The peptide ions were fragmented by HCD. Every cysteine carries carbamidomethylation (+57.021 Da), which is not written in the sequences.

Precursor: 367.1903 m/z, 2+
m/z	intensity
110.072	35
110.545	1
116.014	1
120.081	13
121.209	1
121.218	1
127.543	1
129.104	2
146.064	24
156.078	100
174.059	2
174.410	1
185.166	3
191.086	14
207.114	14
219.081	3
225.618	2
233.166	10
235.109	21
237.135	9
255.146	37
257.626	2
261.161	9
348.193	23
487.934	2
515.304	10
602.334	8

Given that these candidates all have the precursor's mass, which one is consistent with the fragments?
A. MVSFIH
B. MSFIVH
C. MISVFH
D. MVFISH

B
The matched b and y ions number 2 for A, 5 for B, 2 for C and 2 for D.

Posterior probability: 90%
Fragment assignments: 156.078 y1, 255.146 y2, 515.304 y4, 602.334 y5, 219.081 b2, 237.135 y2-H2O, 191.086 a2, 207.114 int(SF-CO), 233.166 int(FI-CO), 235.109 int(SF), 261.161 int(FI), 348.193 int(SFI), 110.072 imm(H), 120.081 imm(F)